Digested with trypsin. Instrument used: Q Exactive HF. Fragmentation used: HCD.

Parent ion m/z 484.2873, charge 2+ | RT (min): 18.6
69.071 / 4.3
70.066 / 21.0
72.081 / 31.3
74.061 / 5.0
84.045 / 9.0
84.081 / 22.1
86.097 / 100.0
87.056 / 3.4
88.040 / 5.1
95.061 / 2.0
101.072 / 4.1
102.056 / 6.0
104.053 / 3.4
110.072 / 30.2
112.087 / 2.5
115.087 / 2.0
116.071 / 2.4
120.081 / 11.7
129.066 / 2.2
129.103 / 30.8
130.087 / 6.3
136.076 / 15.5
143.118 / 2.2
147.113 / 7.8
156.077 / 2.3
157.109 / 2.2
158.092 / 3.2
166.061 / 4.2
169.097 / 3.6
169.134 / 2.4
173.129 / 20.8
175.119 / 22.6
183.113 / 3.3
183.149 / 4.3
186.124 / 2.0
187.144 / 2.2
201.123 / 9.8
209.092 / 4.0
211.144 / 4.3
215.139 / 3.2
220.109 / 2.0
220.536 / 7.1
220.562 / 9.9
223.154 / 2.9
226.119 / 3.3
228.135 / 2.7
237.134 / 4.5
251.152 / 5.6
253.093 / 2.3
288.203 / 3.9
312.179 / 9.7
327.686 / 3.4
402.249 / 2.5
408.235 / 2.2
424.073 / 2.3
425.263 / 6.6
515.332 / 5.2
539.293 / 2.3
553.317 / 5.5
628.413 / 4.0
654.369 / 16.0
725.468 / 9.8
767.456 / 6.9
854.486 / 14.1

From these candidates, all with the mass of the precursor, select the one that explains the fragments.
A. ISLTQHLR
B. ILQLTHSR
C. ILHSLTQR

ISLTQHLR (A). The counts of b and y ions that match are 9 for A, 2 for B and 2 for C.

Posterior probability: 0.99
Matched peaks: 86.097 immonium L/I | 110.072 immonium H | 175.119 y1 | 173.129 a2 | 654.369 y5 | 854.486 y7 | 201.123 b2 | 84.045 immonium Q-NH3 | 767.456 y6 | 425.263 y3 | 251.152 int(HL) | 553.317 y4 | 74.061 immonium T | 101.072 immonium Q | 288.203 y2 | 327.686 y5++ | 183.113 b2-H2O | 215.139 int(LT) | 158.092 y1-NH3 | 223.154 int(HL-CO) | 112.087 immonium R-NH3 | 187.144 int(LT-CO) | 408.235 y3-NH3 | 157.109 y1-H2O